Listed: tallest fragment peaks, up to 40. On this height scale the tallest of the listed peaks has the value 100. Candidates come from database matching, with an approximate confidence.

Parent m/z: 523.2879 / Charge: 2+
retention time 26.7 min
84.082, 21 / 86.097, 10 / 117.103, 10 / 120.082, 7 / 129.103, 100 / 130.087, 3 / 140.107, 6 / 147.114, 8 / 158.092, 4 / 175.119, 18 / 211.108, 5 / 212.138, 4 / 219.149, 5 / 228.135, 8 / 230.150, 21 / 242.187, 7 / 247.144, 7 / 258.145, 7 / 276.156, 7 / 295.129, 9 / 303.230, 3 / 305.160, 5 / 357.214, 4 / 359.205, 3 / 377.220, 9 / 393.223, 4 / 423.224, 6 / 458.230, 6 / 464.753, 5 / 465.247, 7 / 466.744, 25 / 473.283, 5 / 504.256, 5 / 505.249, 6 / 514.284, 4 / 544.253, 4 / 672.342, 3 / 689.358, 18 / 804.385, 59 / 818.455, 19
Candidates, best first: {"LKDSEK[Propionyl]NR": "probable, 90%"}
Monoisotopic mass: 1044.5564 Da; Matched intensity: 39%; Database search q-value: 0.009; Species: Homo sapiens; Precursor neutral mass: 1044.561 Da
Interpreted peaks:
84.082, 21 imm. K-NH3 / 86.097, 10 imm. L/I / 117.103, 10 unknown / 120.082, 7 unknown / 129.103, 100 unknown / 130.087, 3 unknown / 140.107, 6 unknown / 147.114, 8 unknown / 158.092, 4 y1-NH3 / 175.119, 18 y1 / 211.108, 5 unknown / 212.138, 4 unknown / 219.149, 5 unknown / 228.135, 8 unknown / 230.150, 21 unknown / 242.187, 7 b2 / 247.144, 7 unknown / 258.145, 7 unknown / 276.156, 7 unknown / 295.129, 9 unknown / 303.230, 3 unknown / 305.160, 5 unknown / 357.214, 4 b3 / 359.205, 3 unknown / 377.220, 9 unknown / 393.223, 4 unknown / 423.224, 6 unknown / 458.230, 6 y7-NH3++ / 464.753, 5 unknown / 465.247, 7 unknown / 466.744, 25 y7++ / 473.283, 5 y3 / 504.256, 5 unknown / 505.249, 6 unknown / 514.284, 4 p-H2O++ / 544.253, 4 unknown / 672.342, 3 unknown / 689.358, 18 y5 / 804.385, 59 y6 / 818.455, 19 unknown

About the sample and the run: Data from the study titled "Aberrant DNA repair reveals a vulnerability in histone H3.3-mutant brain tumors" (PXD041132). The sample is from Homo sapiens. The sample: strain: U2OS; material: cells (histone gel bands from total extract). The protease here was trypsin. Mass spectrometer Q Exactive HF, fragmentation HCD.